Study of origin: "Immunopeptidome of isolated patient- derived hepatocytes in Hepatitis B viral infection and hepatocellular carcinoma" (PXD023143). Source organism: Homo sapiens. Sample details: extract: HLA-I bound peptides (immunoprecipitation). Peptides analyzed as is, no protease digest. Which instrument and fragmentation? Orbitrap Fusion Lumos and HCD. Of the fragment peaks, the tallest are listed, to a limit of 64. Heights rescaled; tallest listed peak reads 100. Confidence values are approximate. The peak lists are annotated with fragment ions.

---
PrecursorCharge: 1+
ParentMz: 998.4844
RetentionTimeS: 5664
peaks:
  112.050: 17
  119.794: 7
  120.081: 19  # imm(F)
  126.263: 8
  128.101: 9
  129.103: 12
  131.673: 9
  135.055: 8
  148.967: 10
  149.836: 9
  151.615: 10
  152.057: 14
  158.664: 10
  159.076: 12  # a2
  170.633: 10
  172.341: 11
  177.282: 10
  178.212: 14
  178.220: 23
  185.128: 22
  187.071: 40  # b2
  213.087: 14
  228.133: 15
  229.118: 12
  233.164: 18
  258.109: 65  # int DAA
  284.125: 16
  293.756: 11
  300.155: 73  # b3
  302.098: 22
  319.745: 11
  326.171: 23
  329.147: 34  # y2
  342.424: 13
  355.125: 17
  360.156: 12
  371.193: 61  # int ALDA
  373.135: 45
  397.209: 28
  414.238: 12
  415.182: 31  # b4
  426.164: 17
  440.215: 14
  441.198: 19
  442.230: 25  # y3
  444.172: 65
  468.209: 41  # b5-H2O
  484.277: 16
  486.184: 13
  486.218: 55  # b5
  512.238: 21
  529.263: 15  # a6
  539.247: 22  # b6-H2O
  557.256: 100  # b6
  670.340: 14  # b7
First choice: DALDAALFY (confident)
Modified residues: none
Chemical formula: C47H67N9O15
Precursor error: +1.5 ppm
Intensity explained: 48%
Bond coverage: 6 of 8
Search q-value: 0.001
Protein: DmX-like protein 2 (DMXL2, Q8TDJ6)
Organism: Homo sapiens
Neutral mass: 997.477 Da